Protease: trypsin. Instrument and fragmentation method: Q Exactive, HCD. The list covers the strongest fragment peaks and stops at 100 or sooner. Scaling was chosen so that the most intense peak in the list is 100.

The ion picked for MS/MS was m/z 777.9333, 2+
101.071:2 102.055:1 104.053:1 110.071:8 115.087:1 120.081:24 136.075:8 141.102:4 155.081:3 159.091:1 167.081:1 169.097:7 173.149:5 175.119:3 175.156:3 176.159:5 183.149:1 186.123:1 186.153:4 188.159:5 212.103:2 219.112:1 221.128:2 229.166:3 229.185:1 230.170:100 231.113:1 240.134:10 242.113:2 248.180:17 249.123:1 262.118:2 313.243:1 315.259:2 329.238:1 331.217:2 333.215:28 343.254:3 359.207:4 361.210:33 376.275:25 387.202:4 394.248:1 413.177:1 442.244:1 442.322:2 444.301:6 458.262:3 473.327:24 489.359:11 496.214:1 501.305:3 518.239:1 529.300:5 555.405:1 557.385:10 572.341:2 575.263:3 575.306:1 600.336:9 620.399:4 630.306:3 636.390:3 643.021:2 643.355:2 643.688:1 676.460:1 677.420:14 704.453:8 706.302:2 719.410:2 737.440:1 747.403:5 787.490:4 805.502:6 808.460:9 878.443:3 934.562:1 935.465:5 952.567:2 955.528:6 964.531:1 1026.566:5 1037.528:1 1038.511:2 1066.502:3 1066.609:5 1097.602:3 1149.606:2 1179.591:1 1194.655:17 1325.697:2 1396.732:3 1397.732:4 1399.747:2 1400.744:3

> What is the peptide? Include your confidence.
(tmt)-MPAAFMGMLK(tmt) - 0.99

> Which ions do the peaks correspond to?
mz,ion
230.170,tag ion
361.210,b1+
333.215,a1+
376.275,y1+
120.081,Imm-F
1194.655,y9+
677.420,y4+
489.359,y2+
240.134,internal-PAA
808.460,y5+
600.336,b4+
955.528,y6+
747.403,b5+
529.300,b3+
935.465,b7+
1026.566,y7+
620.399,y3+
387.202,internal-PAAF
458.262,b2+
1066.502,b8+
575.263,internal-PAAFMG
878.443,b6+
501.305,a3+
1097.602,y8+
719.410,a5+
1038.511,a8+
572.341,a4+
1179.591,b9+
104.053,Imm-M
518.239,internal-PAAFM

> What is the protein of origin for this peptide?
Prostaglandin reductase 1 (Ptgr1, Q91YR9), residues 309 to 318.

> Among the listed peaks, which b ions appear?
b1, b2, b3, b4, b5, b6, b7, b8 and b9.

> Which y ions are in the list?
y1, y2, y3, y4, y5, y6, y7, y8 and y9.